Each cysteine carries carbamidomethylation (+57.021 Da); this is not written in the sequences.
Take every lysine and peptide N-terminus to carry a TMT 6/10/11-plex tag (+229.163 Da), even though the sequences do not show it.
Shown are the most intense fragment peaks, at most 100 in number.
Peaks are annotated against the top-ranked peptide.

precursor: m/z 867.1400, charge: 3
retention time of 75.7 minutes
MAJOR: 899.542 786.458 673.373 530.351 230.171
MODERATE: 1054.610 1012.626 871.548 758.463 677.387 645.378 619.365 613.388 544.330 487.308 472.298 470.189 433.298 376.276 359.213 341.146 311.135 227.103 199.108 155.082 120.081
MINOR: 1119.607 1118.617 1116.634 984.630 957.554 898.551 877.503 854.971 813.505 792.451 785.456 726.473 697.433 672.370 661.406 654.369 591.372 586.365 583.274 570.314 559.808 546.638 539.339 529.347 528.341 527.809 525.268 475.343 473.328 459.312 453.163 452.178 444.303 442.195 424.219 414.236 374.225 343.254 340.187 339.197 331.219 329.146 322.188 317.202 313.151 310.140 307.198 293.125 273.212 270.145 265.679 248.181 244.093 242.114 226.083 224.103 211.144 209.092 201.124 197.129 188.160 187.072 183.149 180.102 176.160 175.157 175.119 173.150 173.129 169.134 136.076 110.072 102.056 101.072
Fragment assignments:
| m/z | ion |
|---|---|
| 376.276 | y1 +K |
| 433.298 | y2 +G |
| 530.351 | y3 +P |
| 265.679 | y3²⁺ |
| 677.387 | y4 +M(+15.99) |
| 339.197 | y4²⁺ |
| 877.503 | y6 +SI |
| 1118.617 | y9 +PGS |
| 559.808 | y9²⁺ |
| 317.202 | b1 +S |
| 374.225 | b2 +G |
| 487.308 | b3 +L |
| 544.330 | b4 +G |
| 673.373 | b5 +E |
| 786.458 | b6 +L |
| 899.542 | b7 +I |
| 1012.626 | b8 +L |
| 613.388 | y4-CH4SO |
| 307.198 | y4-CH4SO²⁺ |
| 726.473 | y5-CH4SO |
| 813.505 | y6-CH4SO |
| 957.554 | y8-CH4SO |
| 1054.610 | y9-CH4SO |
| 527.809 | y9-CH4SO²⁺ |
| 459.312 | a3 |
| 645.378 | a5 |
| 758.463 | a6 |
| 871.548 | a7 |
| 984.630 | a8 |
| 155.082 | internal-PG |
| 173.129 | internal-SI-CO |
| 183.149 | internal-LP-CO |
| 187.072 | internal-GE |
| 199.108 | internal-PE-CO |
| 201.124 | internal-SI |
| 209.092 | internal-PE-H2O |
| 211.144 | internal-LP |
| 224.103 | internal-PGS-H2O |
| 226.083 | internal-EN-H2O |
| 227.103 | internal-PE |
| 242.114 | internal-PGS |
| 244.093 | internal-EN |
| 329.146 | internal-PGSS |
| 340.187 | internal-LPE |
| 341.146 | internal-PEN |
| 470.189 | internal-PENE |
| 102.056 | E immonium |
| 230.171 | cleaved tag |
Candidate peptides:
1. SGLGELILPENEPGSSIM(+15.99)PGK	confident
PTMs: oxidation on M18 | Intensity explained: 77% | Bonds covered: 14 of 20 | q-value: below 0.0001 | Taxon: Mus musculus | Observed mass: 2598.398 Da | Order not shown by the fragments: P9-E12, P13-S15, S16-I17

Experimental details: Taxon: Mus musculus. Recorded for this sample: material: skeletal muscle. Digestion protease: trypsin. MS instrument: Q Exactive HF.